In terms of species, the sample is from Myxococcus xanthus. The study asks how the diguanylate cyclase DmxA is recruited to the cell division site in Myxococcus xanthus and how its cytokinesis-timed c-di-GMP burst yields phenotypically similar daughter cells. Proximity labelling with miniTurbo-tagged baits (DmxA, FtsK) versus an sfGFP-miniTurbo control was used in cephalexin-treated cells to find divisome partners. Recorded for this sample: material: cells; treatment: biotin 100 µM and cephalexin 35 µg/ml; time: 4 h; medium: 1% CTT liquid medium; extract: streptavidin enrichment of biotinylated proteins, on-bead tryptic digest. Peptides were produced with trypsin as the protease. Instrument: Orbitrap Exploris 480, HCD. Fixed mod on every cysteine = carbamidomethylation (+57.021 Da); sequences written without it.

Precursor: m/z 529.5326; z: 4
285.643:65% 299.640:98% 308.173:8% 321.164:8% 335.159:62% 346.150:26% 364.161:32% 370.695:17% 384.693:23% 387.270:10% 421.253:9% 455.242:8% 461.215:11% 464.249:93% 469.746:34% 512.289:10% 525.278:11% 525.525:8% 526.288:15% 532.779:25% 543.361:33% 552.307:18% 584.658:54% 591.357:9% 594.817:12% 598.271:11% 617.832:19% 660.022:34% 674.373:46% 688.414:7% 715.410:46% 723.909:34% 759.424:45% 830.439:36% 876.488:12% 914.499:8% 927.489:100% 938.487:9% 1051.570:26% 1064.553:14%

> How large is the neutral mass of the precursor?
Computed: 2114.101 Da. Method: (m/z − 1.00728) × 4.

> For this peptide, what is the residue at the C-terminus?
Arginine, symbol R.

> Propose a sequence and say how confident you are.
HPEPHAVLGIHPDGDGVVIR
Conf.: 0.99

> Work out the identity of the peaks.
b5^2	299.640
int(HAV)	308.173
b6^2	335.159
b3-H2O	346.150
b3	364.161
b7^2	384.693
y3	387.270
int(HAVL)	421.253
y9-H2O^2	455.242
b4	461.215
y9^2	464.249
b9^2	469.746
prec-NH3^4	525.278
prec-NH3^4+i	525.525
b10^2	526.288
y10^2	532.779
y5	543.361
y16^3	552.307
y17^3	584.658
b11^2	594.817
b5	598.271
y12^2	617.832
y19^3	660.022
y13^2	674.373
y7	715.410
y14^2	723.909
y15^2	759.424
y8	830.439
y17^2	876.488
y9	927.489
b9	938.487
b10	1051.570
y10	1064.553

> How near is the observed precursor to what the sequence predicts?
Error in ppm: -0.4 (calculated m/z 529.5328).

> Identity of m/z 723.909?
Peak m/z 723.909 -> y14^2: the last 14 residues (VLGIHPDGDGVVIR), charge 2+.